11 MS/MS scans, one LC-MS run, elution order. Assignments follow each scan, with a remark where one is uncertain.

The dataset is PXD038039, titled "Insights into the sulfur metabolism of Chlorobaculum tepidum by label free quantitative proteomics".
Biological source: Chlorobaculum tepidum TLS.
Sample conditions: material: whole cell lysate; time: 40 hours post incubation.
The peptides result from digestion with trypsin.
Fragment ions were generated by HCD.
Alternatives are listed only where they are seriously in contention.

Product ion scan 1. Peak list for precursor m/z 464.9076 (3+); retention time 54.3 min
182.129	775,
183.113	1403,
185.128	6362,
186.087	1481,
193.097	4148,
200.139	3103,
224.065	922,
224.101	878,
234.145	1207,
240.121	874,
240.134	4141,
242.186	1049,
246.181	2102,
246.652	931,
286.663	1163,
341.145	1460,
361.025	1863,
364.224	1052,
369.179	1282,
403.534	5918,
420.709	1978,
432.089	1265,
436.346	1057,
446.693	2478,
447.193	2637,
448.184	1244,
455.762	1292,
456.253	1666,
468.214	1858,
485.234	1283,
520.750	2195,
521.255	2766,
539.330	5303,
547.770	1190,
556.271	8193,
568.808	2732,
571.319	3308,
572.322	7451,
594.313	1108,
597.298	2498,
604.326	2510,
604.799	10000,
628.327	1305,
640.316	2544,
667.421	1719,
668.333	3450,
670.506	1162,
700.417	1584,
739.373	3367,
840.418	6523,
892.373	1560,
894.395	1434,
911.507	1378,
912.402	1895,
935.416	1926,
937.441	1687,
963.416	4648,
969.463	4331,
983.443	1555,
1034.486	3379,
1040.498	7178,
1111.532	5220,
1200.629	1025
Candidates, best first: not identified

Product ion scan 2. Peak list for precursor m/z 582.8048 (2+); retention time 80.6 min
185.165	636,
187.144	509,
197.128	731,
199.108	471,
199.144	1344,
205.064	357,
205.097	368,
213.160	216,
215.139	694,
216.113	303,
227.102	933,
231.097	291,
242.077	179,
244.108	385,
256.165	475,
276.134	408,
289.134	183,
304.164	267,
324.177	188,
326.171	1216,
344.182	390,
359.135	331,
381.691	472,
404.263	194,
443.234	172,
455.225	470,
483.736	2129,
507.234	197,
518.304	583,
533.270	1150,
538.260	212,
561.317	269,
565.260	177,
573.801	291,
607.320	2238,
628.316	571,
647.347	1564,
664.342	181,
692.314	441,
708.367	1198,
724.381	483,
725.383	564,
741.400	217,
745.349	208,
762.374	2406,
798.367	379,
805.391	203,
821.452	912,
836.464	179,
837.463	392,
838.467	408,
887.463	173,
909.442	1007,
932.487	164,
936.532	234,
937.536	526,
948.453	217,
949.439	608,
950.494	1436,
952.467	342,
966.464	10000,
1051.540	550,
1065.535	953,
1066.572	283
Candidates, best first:
1. VVGFDENTKR - very strong
Matched intensity: 54% | Protein: 30S ribosomal protein S1 (rpsA, Q8KFN4) | Stretches of unproven order: T8-R10
Peak labels:
199.144  b2+
205.097  int. GF
256.165  b3+
304.164  int. VGF
324.177  y5++
381.691  y6++
404.263  y3+
455.225  y7++
483.736  y8++
518.304  y4+
533.270  y9++
573.801  precursor-H2O++
647.347  y5+
745.349  y6-NH3+
762.374  y6+
909.442  y7+
948.453  y8-H2O+
949.439  y8-NH3+
966.464  y8+
1065.535  y9+

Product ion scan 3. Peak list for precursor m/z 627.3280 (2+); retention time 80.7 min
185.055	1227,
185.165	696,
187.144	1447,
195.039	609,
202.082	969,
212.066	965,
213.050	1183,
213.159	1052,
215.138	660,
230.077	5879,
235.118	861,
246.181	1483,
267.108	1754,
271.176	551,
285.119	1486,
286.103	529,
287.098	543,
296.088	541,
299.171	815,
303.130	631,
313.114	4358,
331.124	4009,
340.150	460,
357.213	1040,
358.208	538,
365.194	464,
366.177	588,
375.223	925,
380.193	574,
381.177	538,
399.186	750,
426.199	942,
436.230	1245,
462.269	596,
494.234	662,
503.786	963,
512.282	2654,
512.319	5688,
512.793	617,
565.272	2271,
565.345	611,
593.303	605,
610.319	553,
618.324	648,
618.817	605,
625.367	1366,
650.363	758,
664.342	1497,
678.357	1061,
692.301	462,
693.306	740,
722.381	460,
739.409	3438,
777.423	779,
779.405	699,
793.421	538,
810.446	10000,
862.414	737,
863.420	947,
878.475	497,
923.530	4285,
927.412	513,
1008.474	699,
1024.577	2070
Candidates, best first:
1. DNTLANLHEVK - very strong
Matched intensity: 67% | Protein: Pyruvate flavodoxin/ferrodoxin oxidoreductase (nifJ, Q8KC02) | Stretches of unproven order: D1-N2, V10-K11
Peak labels:
187.144  int. TL-CO
202.082  a2+
212.066  b2-H2O+
213.050  b2-NH3+
215.138  int. TL
230.077  b2+
246.181  y2+
267.108  int. HE
299.171  int. LAN
303.130  a3+
313.114  b3-H2O+
331.124  b3+
357.213  y3-H2O+
365.194  int. NLH
366.177  int. HEV
375.223  y3+
380.193  int. LHE
426.199  b4-H2O+
436.230  int. ANLH
462.269  y8++
494.234  int. NLHE
503.786  y9-H2O++
512.282  y4+
512.793  y9++
618.324  precursor-H2O++
618.817  precursor-NH3++
625.367  y5+
722.381  y6-NH3+
739.409  y6+
793.421  y7-NH3+
810.446  y7+
923.530  y8+
1008.474  b9+
1024.577  y9+

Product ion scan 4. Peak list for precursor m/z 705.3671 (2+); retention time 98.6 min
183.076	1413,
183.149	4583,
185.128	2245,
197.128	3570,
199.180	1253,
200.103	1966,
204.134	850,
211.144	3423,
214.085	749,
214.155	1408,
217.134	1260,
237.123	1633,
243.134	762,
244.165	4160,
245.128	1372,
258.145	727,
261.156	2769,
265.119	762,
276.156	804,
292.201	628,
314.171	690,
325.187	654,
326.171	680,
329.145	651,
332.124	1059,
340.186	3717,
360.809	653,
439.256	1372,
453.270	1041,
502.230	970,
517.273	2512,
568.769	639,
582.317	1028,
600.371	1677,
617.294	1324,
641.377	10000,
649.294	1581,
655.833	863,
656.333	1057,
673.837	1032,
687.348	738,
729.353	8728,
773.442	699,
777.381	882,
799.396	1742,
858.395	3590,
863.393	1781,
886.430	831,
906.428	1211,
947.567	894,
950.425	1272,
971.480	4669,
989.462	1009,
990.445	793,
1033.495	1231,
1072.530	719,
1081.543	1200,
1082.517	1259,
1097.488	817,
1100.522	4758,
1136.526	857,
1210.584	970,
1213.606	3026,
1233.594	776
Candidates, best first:
1. VPLEIEPN(deam)EVNR - strong
Matched intensity: 37% | Protein: Riboflavin biosynthesis protein RibBA (ribBA, Q8KC35) | Stretches of unproven order: P7-N8, E9-R12
Peak labels:
197.128  b2+
292.201  b3-H2O+
340.186  int. PLE
439.256  b4+
453.270  int. PLEI
517.273  y4+
582.317  int. PLEIE
655.833  y11++
656.333  y11++ M+1
729.353  y6+
858.395  y7+
971.480  y8+
1082.517  y9-H2O+
1100.522  y9+
1213.606  y10+

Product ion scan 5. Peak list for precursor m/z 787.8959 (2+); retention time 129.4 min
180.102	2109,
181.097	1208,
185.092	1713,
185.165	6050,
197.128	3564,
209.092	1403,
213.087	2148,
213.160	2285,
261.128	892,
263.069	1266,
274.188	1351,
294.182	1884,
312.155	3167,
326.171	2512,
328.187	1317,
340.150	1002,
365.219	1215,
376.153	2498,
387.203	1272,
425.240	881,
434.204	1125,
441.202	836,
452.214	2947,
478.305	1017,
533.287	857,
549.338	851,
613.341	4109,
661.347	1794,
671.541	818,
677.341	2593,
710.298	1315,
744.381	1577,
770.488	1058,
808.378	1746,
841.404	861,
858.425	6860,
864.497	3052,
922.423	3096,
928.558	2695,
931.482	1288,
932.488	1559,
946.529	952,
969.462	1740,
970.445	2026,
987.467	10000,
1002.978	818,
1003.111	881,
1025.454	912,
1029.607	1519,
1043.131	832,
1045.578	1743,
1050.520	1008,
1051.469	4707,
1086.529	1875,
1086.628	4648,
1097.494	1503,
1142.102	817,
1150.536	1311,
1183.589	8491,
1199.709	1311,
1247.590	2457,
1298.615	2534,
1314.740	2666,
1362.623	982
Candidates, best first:
1. LVDPVENM(ox)GAQMVR - strong
Matched intensity: 48% | Protein: Chaperonin GroEL (groEL, Q8KF02) | Stretches of unproven order: L1-V2, G9-A10, Q11-M12, V13-R14
Peak labels:
185.165  a2+
213.160  b2+
274.188  y2+
312.155  int. VDP
326.171  int. PVE
328.187  b3+
425.240  b4+
441.202  int. DPVE
533.287  y4+
661.347  y6+
744.381  y7-CH4SO+
808.378  y7+
858.425  y8-CH4SO+
922.423  y8+
987.467  y9-CH4SO+
1025.454  b10-NH3+
1051.469  y9+
1150.536  y10+
1183.589  y11-CH4SO+
1247.590  y11+
1298.615  y12-CH4SO+
1362.623  y12+

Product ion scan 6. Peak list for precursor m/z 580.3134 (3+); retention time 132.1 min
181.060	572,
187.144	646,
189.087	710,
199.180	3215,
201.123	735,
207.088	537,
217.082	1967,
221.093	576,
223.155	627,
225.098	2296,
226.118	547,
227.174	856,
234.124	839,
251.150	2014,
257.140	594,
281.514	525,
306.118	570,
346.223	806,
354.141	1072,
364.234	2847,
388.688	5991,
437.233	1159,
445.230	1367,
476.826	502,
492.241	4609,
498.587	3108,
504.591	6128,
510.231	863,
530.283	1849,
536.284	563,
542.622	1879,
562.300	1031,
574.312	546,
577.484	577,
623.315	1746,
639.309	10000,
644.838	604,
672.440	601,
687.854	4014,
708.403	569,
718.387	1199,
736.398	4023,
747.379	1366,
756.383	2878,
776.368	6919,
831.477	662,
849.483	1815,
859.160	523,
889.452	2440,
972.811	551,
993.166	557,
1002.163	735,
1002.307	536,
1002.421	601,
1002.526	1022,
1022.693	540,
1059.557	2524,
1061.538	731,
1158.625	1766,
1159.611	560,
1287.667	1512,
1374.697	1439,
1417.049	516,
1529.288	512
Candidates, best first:
1. ILHSEVGLLHFSTER isolated at M+1 - very strong
Matched intensity: 76% | Protein: Probable potassium transport system protein Kup (kup, Q8KAT2) | Stretches of unproven order: S12-R15
Peak labels:
189.087  int. ST
199.180  a2+
207.088  int. HS-H2O
217.082  int. SE
223.155  int. LH-CO
225.098  int. HS
227.174  b2+
251.150  int. LH
346.223  b3-H2O+
354.141  int. HSE
364.234  b3+
388.688  y6++
445.230  y7++
492.241  y4+
504.591  y13+++
530.283  y9++
562.300  b5-H2O+
639.309  y5+
687.854  y12++
708.403  a7+
718.387  b7-H2O+
736.398  b7+
747.379  y13-H2O++
756.383  y13++
776.368  y6+
831.477  b8-H2O+
849.483  b8+
889.452  y7+
1059.557  y9+
1158.625  y10+
1287.667  y11+
1374.697  y12+

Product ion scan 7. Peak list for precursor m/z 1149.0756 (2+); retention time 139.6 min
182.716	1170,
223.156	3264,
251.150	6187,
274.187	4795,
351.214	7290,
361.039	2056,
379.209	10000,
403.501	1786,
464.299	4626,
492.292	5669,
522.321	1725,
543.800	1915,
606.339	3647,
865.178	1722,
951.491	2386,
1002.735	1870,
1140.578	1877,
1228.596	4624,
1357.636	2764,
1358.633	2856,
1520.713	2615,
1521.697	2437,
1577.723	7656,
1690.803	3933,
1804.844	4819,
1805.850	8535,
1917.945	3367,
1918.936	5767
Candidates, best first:
1. GALHLNLGYEYNNYSIAEVR isolated at M+1 - strong
Matched intensity: 85% | Protein: Transporter (CT1745, Q8KBP0) | Stretches of unproven order: G1-H4, Y11-N12, N13-E18, V19-R20
Peak labels:
223.156  int. LH-CO
251.150  int. LH
274.187  y2+
351.214  a4+
379.209  b4+
464.299  a5+
492.292  b5+
606.339  b6+
951.491  y8+
1228.596  y10+
1357.636  y11+
1358.633  y11+ M+1
1520.713  y12+
1577.723  y13+
1690.803  y14+
1804.844  y15+
1805.850  b16-NH3+
1917.945  y16+
1918.936  y16+ M+1

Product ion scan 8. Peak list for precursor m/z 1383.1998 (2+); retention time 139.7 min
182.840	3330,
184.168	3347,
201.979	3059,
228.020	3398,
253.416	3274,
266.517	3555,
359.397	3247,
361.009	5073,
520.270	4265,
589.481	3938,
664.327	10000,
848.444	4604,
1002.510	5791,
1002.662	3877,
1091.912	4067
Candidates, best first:
1. GLSLLTQNLYNANYHDVAIGSSQGTK isolated at M+1 - weak
Peak labels:
520.270  y5+
664.327  y7+
848.444  y9+

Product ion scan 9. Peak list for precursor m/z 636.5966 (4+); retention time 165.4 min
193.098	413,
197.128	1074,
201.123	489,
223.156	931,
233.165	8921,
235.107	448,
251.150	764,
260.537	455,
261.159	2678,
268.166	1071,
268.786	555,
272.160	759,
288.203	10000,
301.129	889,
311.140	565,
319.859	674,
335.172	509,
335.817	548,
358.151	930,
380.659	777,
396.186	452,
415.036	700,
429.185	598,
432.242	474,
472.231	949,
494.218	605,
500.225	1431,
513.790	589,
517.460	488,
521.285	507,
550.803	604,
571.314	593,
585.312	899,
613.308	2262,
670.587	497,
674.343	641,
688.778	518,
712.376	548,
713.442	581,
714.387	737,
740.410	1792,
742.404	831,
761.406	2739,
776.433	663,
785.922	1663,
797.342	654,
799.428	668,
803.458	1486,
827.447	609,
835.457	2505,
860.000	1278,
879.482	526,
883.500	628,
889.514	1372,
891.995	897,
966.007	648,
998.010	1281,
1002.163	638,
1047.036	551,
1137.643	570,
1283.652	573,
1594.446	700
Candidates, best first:
1. FLAAGYHIVSGGTKNHLM(ox)LLDLR isolated at M+1 - strong
Matched intensity: 56% | Protein: Serine hydroxymethyltransferase (glyA, Q8KC36) | Stretches of unproven order: F1-L2, A3-H7, G11-N15, M18-D21, L22-R23
Peak labels:
223.156  int. HI-CO
233.165  a2+
251.150  int. HI
261.159  b2+
288.203  y2+
301.129  int. YH
358.151  int. GYH
429.185  int. AGYH
513.790  y8++
742.404  y13++
761.406  y21+++
776.433  y6+
785.922  y14++
803.458  y15-CH4SO++
835.457  y15++
860.000  y16-CH4SO++
889.514  y7+
891.995  y16++

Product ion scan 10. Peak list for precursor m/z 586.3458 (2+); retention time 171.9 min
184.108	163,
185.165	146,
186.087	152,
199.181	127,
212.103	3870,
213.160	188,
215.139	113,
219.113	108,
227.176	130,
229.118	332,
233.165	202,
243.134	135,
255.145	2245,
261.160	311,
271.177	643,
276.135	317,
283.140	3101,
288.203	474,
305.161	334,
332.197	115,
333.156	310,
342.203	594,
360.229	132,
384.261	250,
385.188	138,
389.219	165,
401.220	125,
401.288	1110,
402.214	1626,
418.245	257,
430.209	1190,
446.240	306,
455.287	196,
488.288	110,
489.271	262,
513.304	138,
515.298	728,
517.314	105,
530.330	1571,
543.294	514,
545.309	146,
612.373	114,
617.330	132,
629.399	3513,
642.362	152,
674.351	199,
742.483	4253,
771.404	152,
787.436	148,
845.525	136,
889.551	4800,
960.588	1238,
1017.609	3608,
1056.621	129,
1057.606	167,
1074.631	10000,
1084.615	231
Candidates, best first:
1. PGGAFLVEILR - very strong
Matched intensity: 95% | Protein: Cytochrome bc complex cytochrome b subunit (petB, Q9F721) | Stretches of unproven order: L10-R11
Peak labels:
184.108  a3+
185.165  int. LV-CO
186.087  int. GGA
199.181  int. IL-CO
212.103  b3+
213.160  int. LV
215.139  int. EI-CO
219.113  int. AF
227.176  int. IL
229.118  int. VE
233.165  int. FL-CO
243.134  int. EI
255.145  a4+
261.160  int. FL
271.177  y2-NH3+
276.135  int. GAF
283.140  b4+
288.203  y2+
332.197  int. AFL
333.156  int. GGAF
342.203  int. LVE
360.229  int. FLV
384.261  y3-NH3+
389.219  int. GAFL
401.288  y3+
402.214  a5+
430.209  b5+
455.287  int. LVEI
489.271  int. FLVE
513.304  y4-NH3+
515.298  a6+
530.330  y4+
543.294  b6+
612.373  y5-NH3+
629.399  y5+
642.362  b7+
742.483  y6+
771.404  b8+
889.551  y7+
960.588  y8+
1017.609  y9+
1056.621  y10-H2O+
1057.606  y10-NH3+
1074.631  y10+

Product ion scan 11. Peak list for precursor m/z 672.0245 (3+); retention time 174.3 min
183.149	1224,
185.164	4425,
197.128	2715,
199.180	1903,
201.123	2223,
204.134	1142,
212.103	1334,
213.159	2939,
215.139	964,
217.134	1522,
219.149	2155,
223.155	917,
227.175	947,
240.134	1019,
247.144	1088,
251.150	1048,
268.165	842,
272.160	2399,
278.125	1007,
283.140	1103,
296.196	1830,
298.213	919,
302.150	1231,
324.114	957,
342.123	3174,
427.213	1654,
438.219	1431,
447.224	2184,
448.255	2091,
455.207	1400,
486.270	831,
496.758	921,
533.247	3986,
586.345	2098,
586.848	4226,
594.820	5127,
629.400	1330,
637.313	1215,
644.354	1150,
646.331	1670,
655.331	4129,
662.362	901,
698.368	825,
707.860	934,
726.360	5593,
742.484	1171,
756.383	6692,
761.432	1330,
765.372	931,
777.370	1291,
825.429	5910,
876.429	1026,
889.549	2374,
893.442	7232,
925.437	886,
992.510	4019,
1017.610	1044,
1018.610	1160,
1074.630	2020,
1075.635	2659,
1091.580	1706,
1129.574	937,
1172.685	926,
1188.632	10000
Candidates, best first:
1. M(ox)GHISLAVPVVHTWFFR isolated at M+1 - very strong
Matched intensity: 55% | Protein: DNA-directed RNA polymerase subunit beta' (rpoC, Q8KG14) | Stretches of unproven order: M1-H3, S5-A7, T13-R17
Peak labels:
197.128  int. VP
201.123  int. IS
223.155  int. HI-CO
251.150  int. HI
268.165  int. AVP
272.160  int. SLA
278.125  b3-CH4SO+
296.196  int. VPV
324.114  b3-H2O+
342.123  b3+
427.213  a4+
438.219  y6-H2O++
447.224  y6++
455.207  b4+
496.758  y7++
594.820  y9++
637.313  b6-H2O+
644.354  y10++
662.362  b7-CH4SO+
698.368  a7+
726.360  b7+
756.383  y5+
761.432  b8-CH4SO+
825.429  b8+
893.442  y6+
992.510  y7+
1091.580  y8+
1188.632  y9+